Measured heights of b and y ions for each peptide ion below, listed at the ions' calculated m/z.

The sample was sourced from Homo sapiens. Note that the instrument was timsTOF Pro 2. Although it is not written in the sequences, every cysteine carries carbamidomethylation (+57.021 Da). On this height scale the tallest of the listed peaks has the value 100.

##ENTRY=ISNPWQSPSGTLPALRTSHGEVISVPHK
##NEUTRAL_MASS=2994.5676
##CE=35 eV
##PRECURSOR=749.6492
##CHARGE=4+
Peak m/z & Rel. Int. [%] & label \\
315.166 & 70 & b3 \\
381.224 & 94 & y3 \\
412.219 & 70 & b4 \\
480.293 & 42 & y4 \\
645.844 & 88 & y12(2+) \\
680.409 & 55 & y6 \\
726.357 & 56 & b6 \\
779.477 & 35 & y7 \\
813.389 & 52 & b7 \\
864.481 & 75 & y16(2+) \\
921.023 & 59 & y17(2+) \\
971.547 & 27 & y18(2+) \\
1092.100 & 100 & y21(2+) \\
1135.616 & 75 & y22(2+) \\
1155.543 & 65 & b11 \\
1199.646 & 46 & y23(2+) \\
1268.627 & 9 & b12 \\

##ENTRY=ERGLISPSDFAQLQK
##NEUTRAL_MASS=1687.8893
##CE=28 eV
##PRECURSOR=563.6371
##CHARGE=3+
Peak m/z & Rel. Int. [%] & label \\
388.255 & 81 & y3 \\
456.257 & 32 & b4 \\
516.314 & 58 & y4 \\
517.269 & 90 & y9(2+) \\
551.780 & 100 & b10(2+) \\
569.341 & 50 & b5 \\
587.351 & 50 & y5 \\
617.327 & 60 & y11(2+) \\
656.373 & 6 & b6 \\
702.380 & 69 & y13(2+) \\
734.420 & 46 & y6 \\
840.457 & 58 & b8 \\
849.446 & 41 & y7 \\
936.479 & 77 & y8 \\
955.484 & 80 & b9 \\
1033.531 & 55 & y9 \\
1102.553 & 53 & b10 \\
1173.590 & 34 & b11 \\

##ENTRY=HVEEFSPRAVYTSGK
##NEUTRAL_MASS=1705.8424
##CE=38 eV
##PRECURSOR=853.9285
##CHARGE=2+
Peak m/z & Rel. Int. [%] & label \\
237.135 & 97 & b2 \\
366.177 & 61 & b3 \\
642.288 & 100 & b5 \\
729.320 & 69 & b6 \\
1065.569 & 9 & y10 \\
1152.580 & 44 & b10 \\
1212.637 & 31 & y11 \\
1341.680 & 8 & y12 \\
1470.722 & 36 & y13 \\